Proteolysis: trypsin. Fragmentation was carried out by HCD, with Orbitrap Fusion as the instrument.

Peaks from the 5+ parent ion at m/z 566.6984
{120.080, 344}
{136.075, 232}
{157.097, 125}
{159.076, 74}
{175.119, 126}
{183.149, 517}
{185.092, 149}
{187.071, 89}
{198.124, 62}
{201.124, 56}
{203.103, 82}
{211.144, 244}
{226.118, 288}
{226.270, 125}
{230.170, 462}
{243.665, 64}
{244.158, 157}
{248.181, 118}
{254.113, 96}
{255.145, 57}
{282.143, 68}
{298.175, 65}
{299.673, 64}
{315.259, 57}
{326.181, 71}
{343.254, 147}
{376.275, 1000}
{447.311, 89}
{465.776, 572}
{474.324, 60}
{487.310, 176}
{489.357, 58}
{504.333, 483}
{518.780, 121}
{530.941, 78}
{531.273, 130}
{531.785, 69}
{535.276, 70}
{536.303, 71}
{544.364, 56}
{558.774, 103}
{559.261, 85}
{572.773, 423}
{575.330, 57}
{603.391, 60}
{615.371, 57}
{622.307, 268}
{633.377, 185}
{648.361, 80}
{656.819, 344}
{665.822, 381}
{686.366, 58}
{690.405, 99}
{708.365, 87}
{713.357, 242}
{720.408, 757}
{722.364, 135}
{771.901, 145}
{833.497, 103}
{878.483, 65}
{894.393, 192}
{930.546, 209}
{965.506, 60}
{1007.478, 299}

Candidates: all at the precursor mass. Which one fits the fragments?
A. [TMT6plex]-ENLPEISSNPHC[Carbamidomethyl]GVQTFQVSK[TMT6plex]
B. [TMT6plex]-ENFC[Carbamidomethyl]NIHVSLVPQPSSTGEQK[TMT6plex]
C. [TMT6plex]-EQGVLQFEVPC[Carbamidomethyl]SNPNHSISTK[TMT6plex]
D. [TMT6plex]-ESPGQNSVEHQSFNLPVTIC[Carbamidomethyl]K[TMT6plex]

The answer is B, [TMT6plex]-ENFC[Carbamidomethyl]NIHVSLVPQPSSTGEQK[TMT6plex]. A count of matched b and y ions gives 1 for A, 14 for B, 1 for C and 2 for D.

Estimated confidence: 0.99
Ions assigned:
y1	376.28
y2	504.33
whole tag	230.17
b7(2+)	572.77
b9(2+)	665.82
immonium F	120.08
b9-H2O(2+)	656.82
b6	1007.48
int PQ	226.12
b8(2+)	622.31
b10-H2O(2+)	713.36
b5	894.39
y3	633.38
y2-NH3	487.31
y2-NH3(2+)	244.16
int PS	185.09
b11(2+)	771.90
b10(2+)	722.36
int PS-CO	157.10
y4	690.41
int GE	187.07
int TG	159.08
y8(2+)	531.79
y6	878.48
int PQ-CO	198.12
y7	965.51
y3-H2O	615.37
int SL	201.12